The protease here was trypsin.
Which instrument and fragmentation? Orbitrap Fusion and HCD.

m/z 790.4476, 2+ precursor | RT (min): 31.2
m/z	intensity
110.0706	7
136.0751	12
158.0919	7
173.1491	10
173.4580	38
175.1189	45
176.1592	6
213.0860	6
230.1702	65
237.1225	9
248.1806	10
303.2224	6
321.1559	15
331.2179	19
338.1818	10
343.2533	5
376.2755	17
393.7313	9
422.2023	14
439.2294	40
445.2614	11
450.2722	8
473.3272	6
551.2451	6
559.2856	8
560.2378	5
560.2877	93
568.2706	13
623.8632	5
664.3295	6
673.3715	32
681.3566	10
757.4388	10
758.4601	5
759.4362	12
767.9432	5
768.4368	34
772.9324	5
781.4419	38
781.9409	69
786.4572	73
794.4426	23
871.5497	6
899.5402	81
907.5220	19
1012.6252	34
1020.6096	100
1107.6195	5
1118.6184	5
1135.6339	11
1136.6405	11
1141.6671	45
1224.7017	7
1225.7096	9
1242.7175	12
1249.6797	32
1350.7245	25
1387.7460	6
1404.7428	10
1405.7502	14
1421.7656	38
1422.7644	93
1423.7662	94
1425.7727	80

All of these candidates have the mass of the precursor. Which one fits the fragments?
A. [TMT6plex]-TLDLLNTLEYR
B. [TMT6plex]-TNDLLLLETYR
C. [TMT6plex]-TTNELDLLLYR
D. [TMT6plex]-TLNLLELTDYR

Option B. Number of matched b and y ions: 8 for A, 19 for B, 6 for C and 6 for D.

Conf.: almost certain
Identified fragments: imm(Y) at 136.08, y(1)-NH3 at 158.09, y(1) at 175.12, intact tag at 230.17, a(1) at 303.22, y(2)-NH3 at 321.16, b(1) at 331.22, y(2) at 338.18, y(3)-NH3 at 422.20, y(3) at 439.23, b(2) at 445.26, y(4)-NH3 at 551.25, b(3) at 560.29, y(4) at 568.27, y(5)-NH3 at 664.33, b(4) at 673.37, y(5) at 681.36, a(5) at 758.46, prec-H2O^2 at 781.44, prec-NH3^2 at 781.94, b(5) at 786.46, y(6) at 794.44, a(6) at 871.55, b(6) at 899.54, y(7) at 907.52, b(7) at 1012.63, y(8) at 1020.61, y(9)-NH3 at 1118.62, y(9) at 1135.63, y(9) iso1 at 1136.64, b(8) at 1141.67, b(9)-H2O at 1224.70, b(9)-H2O iso1 at 1225.71, b(9) at 1242.72, y(10) at 1249.68